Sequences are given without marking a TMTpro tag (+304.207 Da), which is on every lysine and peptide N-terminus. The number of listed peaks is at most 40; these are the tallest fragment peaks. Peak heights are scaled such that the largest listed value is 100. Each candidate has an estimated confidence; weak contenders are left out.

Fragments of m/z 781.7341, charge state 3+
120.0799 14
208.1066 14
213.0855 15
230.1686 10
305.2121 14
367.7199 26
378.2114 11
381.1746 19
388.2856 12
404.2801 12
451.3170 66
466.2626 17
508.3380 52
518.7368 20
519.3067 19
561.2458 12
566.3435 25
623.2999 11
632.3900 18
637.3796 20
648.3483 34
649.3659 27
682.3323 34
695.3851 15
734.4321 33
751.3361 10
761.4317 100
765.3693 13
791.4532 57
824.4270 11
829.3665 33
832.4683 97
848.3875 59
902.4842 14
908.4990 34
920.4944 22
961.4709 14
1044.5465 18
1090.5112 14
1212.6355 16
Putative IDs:
1. VDIEAPDVS[Phospho]IEGPEGK (70%)
2. VDIEAPDVS[Phospho]LEGPEGK (25%)
The sequence fits with Ile and with Leu.
Neutral mass: 2342.180 Da
Interpreted peaks (best match): 213.0855 PD internal, 305.2121 cleaved tag, 367.7199 y4++, 404.2801 b1, 451.3170 y1, 508.3380 y2, 519.3067 b2, 632.3900 b3, 637.3796 y3, 734.4321 y4, 761.4317 b4, 791.4532 y5, 832.4683 b5, 902.4842 y6-H2O, 920.4944 y6, 1044.5465 b7, 1212.6355 b9-H3PO4

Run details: Proteolysis was carried out with trypsin. MS/MS fragmentation: HCD.